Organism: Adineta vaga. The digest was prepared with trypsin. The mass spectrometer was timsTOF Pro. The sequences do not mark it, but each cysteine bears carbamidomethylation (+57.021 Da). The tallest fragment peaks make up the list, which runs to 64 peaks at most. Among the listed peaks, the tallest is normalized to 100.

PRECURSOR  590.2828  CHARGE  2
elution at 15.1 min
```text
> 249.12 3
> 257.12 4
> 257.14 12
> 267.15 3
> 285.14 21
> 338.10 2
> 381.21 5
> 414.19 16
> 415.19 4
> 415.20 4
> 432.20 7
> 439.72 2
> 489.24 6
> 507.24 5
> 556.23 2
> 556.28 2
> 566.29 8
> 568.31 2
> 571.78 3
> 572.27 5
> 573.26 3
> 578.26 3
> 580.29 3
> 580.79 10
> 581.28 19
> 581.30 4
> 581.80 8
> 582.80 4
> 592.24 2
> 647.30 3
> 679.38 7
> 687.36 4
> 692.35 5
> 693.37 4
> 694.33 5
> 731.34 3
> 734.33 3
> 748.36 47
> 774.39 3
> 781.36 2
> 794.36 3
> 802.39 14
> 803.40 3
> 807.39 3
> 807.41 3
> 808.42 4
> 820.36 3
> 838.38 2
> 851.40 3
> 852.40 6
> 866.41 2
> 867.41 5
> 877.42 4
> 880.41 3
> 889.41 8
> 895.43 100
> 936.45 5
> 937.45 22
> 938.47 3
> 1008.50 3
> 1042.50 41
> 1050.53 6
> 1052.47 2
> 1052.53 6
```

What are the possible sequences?
- HFFGTTENAR | confident

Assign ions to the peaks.
| m/z | ion |
|---|---|
| 257.14 | a2 |
| 285.14 | b2 |
| 414.19 | b3-H2O |
| 432.20 | b3 |
| 489.24 | y4 |
| 572.27 | b5-H2O |
| 573.26 | y5-NH3 |
| 581.28 | prec-H2O^2+ |
| 731.34 | y7-NH3 |
| 748.36 | y7 |
| 820.36 | b7 |
| 877.42 | y8-H2O |
| 895.43 | y8 |
| 1042.50 | y9 |

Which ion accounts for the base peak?
The m/z 895.43 peak is y8, meaning the last 8 residues (FGTTENAR), charge 1+.